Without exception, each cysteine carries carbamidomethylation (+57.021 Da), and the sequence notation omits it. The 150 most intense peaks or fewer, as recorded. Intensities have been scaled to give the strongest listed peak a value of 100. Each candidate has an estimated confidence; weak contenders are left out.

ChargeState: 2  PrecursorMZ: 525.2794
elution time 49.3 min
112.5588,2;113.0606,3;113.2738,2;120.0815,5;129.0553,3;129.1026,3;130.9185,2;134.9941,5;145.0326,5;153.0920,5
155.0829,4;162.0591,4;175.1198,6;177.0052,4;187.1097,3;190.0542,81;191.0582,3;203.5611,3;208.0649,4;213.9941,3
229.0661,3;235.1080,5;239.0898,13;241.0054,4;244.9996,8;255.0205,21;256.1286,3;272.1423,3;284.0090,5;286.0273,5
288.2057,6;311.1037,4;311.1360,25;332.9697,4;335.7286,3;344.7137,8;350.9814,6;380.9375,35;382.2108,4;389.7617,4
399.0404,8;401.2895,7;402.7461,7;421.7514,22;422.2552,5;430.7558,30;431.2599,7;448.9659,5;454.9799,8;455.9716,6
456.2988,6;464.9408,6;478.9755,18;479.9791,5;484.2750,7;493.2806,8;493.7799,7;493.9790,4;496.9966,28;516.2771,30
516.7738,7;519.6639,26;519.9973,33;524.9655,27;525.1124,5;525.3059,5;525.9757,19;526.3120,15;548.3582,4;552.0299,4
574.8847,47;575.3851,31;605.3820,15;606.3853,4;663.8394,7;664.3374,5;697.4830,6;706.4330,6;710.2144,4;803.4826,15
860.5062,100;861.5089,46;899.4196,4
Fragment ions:
* 120.0815 = F immonium
* 155.0829 = int(GP)
* 162.0591 = a1+
* 175.1198 = y1+
* 190.0542 = b1+
* 191.0582 = b1+ M+1
* 229.0661 = b2-H2O+
* 256.1286 = int(GPT)
* 288.2057 = y2+
* 344.7137 = y6-H2O++
* 401.2895 = y3+
* 421.7514 = y8-H2O++
* 422.2552 = y8-H2O++ M+1
* 430.7558 = y8++
* 431.2599 = y8++ M+1
* 493.2806 = precursor-CH4SO++
* 493.7799 = precursor-CH4SO++ M+1
* 516.2771 = precursor-H2O++
* 516.7738 = precursor-H2O++ M+1
* 548.3582 = y4+
* 605.3820 = y5+
* 606.3853 = y5+ M+1
* 706.4330 = y6+
* 803.4826 = y7+
* 860.5062 = y8+
* 861.5089 = y8+ M+1
Hits:
* (ac)-M(ox)GPTGFLLR, 0.99
Mods: acetylation on the N-terminus and oxidation on M1 | Molecular formula: C47H76N12O13S | Monoisotopic mass: 1048.5376 Da | Precursor mass error: +6.4 ppm | Backbone bonds with an ion: 8 of 8 | From protein: E3 ubiquitin-protein ligase ZSWIM2 (ZSWIM2, Q8NEG5) | Precursor neutral mass: 1048.544 Da | Order taken from the database: none

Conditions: The sample analysed here came from Homo sapiens. Fragmentation: HCD.